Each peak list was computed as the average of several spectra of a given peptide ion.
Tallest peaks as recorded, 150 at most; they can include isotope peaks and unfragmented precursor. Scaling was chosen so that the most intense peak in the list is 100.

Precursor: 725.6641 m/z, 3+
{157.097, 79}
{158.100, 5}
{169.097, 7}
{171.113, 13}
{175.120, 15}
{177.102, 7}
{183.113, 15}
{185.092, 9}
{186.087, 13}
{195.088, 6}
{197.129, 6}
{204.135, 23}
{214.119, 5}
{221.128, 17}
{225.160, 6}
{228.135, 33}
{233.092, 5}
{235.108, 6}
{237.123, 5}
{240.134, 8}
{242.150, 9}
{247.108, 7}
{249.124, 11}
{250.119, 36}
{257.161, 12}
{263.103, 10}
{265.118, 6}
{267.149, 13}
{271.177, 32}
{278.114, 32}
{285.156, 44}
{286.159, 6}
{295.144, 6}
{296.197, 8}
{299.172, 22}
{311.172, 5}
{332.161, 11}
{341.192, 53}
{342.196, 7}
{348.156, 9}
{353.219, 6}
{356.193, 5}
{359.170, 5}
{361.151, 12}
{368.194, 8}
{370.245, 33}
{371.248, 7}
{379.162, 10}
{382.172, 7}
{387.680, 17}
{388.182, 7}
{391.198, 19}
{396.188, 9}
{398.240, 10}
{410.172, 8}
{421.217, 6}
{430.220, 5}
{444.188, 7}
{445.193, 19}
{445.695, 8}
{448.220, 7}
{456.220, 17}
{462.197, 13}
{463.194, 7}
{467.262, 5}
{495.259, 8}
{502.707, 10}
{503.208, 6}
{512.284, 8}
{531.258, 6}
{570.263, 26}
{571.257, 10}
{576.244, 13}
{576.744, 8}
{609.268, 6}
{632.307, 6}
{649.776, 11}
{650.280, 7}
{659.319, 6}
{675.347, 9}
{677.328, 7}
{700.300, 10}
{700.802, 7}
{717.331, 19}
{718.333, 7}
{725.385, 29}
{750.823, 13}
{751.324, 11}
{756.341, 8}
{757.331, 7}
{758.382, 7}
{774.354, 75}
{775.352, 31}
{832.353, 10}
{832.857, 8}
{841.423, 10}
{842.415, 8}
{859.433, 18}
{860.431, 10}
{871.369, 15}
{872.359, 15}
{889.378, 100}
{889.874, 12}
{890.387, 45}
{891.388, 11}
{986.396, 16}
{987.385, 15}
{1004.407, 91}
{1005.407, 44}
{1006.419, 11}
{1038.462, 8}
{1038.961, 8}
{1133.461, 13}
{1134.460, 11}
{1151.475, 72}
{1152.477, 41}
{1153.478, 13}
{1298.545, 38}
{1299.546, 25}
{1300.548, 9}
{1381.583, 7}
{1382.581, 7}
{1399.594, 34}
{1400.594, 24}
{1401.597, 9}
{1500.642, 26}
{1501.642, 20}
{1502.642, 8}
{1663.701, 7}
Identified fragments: 204.14 (y2); 341.19 (y3); 456.22 (y4); 570.26 (y5); 717.33 (y6); 359.17 (y6++); 774.35 (y7); 387.68 (y7++); 889.38 (y8); 445.19 (y8++); 1004.41 (y9); 502.71 (y9++); 1151.48 (y10); 576.24 (y10++); 1298.55 (y11); 649.78 (y11++); 1399.59 (y12); 700.30 (y12++); 1500.64 (y13); 750.82 (y13++); 1663.70 (y14); 832.35 (y14++); 1038.46 (y19++); 157.10 (b2); 228.14 (b3); 285.16 (b4); 398.24 (b5); 512.28 (b6); 675.35 (b7); 756.34 (y7-H2O); 757.33 (y7-NH3); 871.37 (y8-H2O); 872.36 (y8-NH3); 987.39 (y9-NH3); 1133.46 (y10-H2O); 1381.58 (y12-H2O); 495.26 (b6-NH3); 758.38 (b8-H2O); 859.43 (b9-H2O); 257.16 (a4); 370.25 (a5); 171.11 (int. GI); 186.09 (int. GAG); 195.09 (int. HG); 221.13 (int. TF-CO); 235.11 (int. FD-CO); 237.12 (int. YT-CO); 242.15 (int. AGI); 247.11 (int. YT-H2O); 249.12 (int. TF); 250.12 (int. NY-CO); 263.10 (int. FD); 265.12 (int. YT); 267.15 (int. FF-CO); 278.11 (int. NY); 295.14 (int. FF); 299.17 (int. GAGI); 356.19 (int. AGIN); 361.15 (int. NYT-H2O); 379.16 (int. NYT); 391.20 (int. INY); 396.19 (int. TFF); 410.17 (int. FFD); 448.22 (int. GINY); 158.10 (b2 isotope); 286.16 (b4 isotope); 342.20 (y3 isotope); 371.25 (a5 isotope); 388.18 (y7++ isotope); 445.70 (y8++ isotope); 503.21 (y9++ isotope); 571.26 (y5 isotope); 576.74 (y10++ isotope); 650.28 (y11++ isotope); 700.80 (y12++ isotope); 718.33 (y6 isotope); 751.32 (y13++ isotope); 775.35 (y7 isotope); 832.86 (y14++ isotope); 860.43 (b9-H2O isotope); 890.39 (y8 isotope); 891.39 (y8 2nd isotope); 1005.41 (y9 isotope); 1006.42 (y9 2nd isotope); 1038.96 (y19++ isotope); 1134.46 (y10-H2O isotope); 1152.48 (y10 isotope); 1153.48 (y10 2nd isotope); 1299.55 (y11 isotope); 1300.55 (y11 2nd isotope); 1382.58 (y12-H2O isotope); 1400.59 (y12 isotope); 1401.60 (y12 2nd isotope); 1501.64 (y13 isotope); 1502.64 (y13 2nd isotope)
Likeliest peptide: VGAGINYTTFFDN[+0.9840]GFNDHGK (prob. 99%)
Modified residues: deamidation on N13 | Molecular formula: C98H135N25O32 | Calculated mass: 2173.9705 Da | Share of listed intensity explained: 85% | Source protein: Outer membrane protein W (ompW, P0A915) | Location: 121-140 | Organism: Escherichia coli | Order not fixed by the main ion series: G19-K20

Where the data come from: Sample: Escherichia coli. Fragmentation | HCD.